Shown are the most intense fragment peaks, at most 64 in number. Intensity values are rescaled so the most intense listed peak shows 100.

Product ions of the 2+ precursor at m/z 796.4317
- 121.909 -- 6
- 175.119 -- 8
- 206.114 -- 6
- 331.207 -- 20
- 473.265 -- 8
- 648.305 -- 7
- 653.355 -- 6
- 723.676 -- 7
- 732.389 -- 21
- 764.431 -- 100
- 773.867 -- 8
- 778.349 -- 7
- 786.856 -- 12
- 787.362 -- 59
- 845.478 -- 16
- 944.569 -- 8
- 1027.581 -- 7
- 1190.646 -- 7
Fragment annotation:
y(7)+: 732.389
y(3)+: 331.207
y(8)+: 845.478
y(9)+: 944.569
y(1)+: 175.119
y(11)+: 1190.646
y(10)-CH4SO+: 1027.581
b(6)+: 648.305
Proposed peptide: KGDTVM[Oxidation]VITGKDVGR 90%
Modifications: oxidation on M6
Monoisotopic mass: 1590.8399 Da
Precursor error: +5.6 ppm
Explained intensity: 30%
Backbone bonds with an ion: 6 of 14
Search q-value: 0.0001
Source protein: Large ribosomal subunit protein uL24 (rplX, A0A8S0WEI2)
Taxon: Acididesulfobacillus acetoxydans
Observed mass: 1590.849 Da
Order taken from the database: K1-T4, V5-M6, T9-D12, V13-G14

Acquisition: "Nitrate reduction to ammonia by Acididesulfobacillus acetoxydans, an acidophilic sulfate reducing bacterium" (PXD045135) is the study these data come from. The sample was obtained from Acididesulfobacillus acetoxydans. Sample details: strain: DSM 29876; material: cells; medium: anoxic basal medium with glycerol and yeast extract; time: mid-exponential phase; treatment: sulfate as electron acceptor (20 mM sulfate). The digest was prepared with trypsin. The instrument was Orbitrap Exploris 480, and the fragmentation method was HCD.